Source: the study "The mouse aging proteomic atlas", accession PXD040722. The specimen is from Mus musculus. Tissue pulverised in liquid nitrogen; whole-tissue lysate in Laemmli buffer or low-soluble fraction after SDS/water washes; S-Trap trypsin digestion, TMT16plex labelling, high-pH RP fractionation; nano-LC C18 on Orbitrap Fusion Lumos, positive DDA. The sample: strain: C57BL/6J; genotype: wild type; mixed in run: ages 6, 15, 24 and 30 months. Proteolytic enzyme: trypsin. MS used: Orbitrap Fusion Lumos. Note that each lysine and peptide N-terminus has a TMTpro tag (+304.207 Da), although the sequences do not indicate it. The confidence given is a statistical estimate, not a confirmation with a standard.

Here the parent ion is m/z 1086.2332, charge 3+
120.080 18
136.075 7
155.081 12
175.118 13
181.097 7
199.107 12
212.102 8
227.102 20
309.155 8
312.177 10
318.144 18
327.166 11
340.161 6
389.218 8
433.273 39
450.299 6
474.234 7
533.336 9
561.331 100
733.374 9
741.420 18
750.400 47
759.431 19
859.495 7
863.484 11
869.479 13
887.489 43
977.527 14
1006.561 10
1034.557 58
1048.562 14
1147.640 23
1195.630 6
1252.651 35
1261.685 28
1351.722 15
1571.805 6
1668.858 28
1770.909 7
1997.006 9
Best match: QQPTQFINPETPGYVGFANLPNQVHR
Match confidence: 99%
Calculated mass: 3255.6750 Da
Precursor mass error: +0.9 ppm
Protein's organism: Mus musculus
Residues whose order the peaks leave open: P3-T4, P9-T11, G13-Y14, P21-V24
Marked peaks: 561.331 (b2) | 1034.557 (b6) | 750.400 (y6) | 887.489 (b5) | 433.273 (b1) | 1252.651 (y11) | 1261.685 (b8) | 1668.858 (y15) | 1147.640 (b7) | 227.102 (int. PE) | 759.431 (b4) | 120.080 (imm F) | 318.144 (int. PGY) | 741.420 (b4-H2O) | 1351.722 (y12) | 977.527 (y8) | 1048.562 (y9) | 869.479 (b5-H2O) | 175.118 (y1) | 199.107 (int. PT) | 155.081 (int. PG) | 863.484 (y7) | 327.166 (int. QPT) | 1006.561 (a6) | 312.177 (y2) | 533.336 (a2) | 733.374 (y6-NH3) | 212.102 (int. NP) | 309.155 (int. QPT-H2O) | 389.218 (int. QFI) | 136.075 (imm Y) | 181.097 (int. PT-H2O) | 474.234 (int. PTQF) | 859.495 (a5) | 340.161 (int. PNQ) | 1195.630 (y10) | 1571.805 (y14)